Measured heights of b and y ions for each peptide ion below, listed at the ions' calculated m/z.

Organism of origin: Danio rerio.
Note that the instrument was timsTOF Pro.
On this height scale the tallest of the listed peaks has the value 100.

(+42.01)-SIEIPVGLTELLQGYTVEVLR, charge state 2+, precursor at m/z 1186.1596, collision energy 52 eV
243.1339[12] b2
288.2030[100] y2
372.1765[69] b3
387.2714[31] y3
485.2606[73] b4
516.3140[27] y4
582.3134[56] b5
615.3824[12] y5
681.3818[12] b6
716.4301[58] y6
738.4033[50] b7
851.4873[14] b8
879.4935[35] y7
936.5149[62] y8
952.5350[13] b9
1064.5735[14] y9
1081.5775[26] b10
1177.6576[56] y10
1194.6616[24] b11
1492.8257[28] b14
1520.8319[17] y13

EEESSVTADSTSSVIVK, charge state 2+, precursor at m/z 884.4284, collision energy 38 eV
359.2653[100] y3
388.1350[22] b3
458.3337[42] y4
475.1671[43] b4
545.3657[27] y5
562.1991[22] b5
632.3978[27] y6
661.2675[63] b6
733.4454[11] y7
762.3152[19] b7
820.4775[13] y8
833.3523[23] b8
935.5044[25] y9
948.3793[9] b9
1006.5415[37] y10
1107.5892[41] y11
1206.6576[20] y12
1293.6897[68] y13

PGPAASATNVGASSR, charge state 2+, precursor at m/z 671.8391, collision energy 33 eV
252.1343[16] b3
323.1714[90] b4
349.1830[21] y3
394.2085[49] b5
420.2201[36] y4
477.2416[100] y5
481.2405[21] b6
552.2776[76] b7
576.3100[36] y6
653.3253[16] b8
690.3529[19] y7
767.3682[45] b9
791.4006[36] y8
862.4377[30] y9
866.4366[10] b10
949.4697[34] y10
994.4952[24] b12
1020.5068[56] y11
1091.5439[38] y12
1188.5967[29] y13
1245.6182[31] y14

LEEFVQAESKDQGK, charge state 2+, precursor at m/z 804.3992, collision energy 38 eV
243.1339[67] b2
332.1928[100] y3
372.1765[70] b3
447.2198[39] y4
519.2449[82] b4
575.3148[26] y5
618.3134[40] b5
662.3468[34] y6
746.3719[28] b6
791.3893[42] y7
817.4091[61] b7
862.4265[12] y8
990.4850[60] y9
1033.4836[24] b9
1089.5535[50] y10
1236.6219[49] y11
1276.6056[20] b11
1365.6644[24] y12
1404.6642[12] b12

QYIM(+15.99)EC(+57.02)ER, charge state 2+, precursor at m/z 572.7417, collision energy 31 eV
292.1292[71] b2
304.1616[100] y2
405.2133[38] b3
464.1922[45] y3
552.2487[66] b4
593.2348[86] y4
681.2913[32] b5
740.2702[36] y5
853.3542[75] y6
1016.4176[12] y7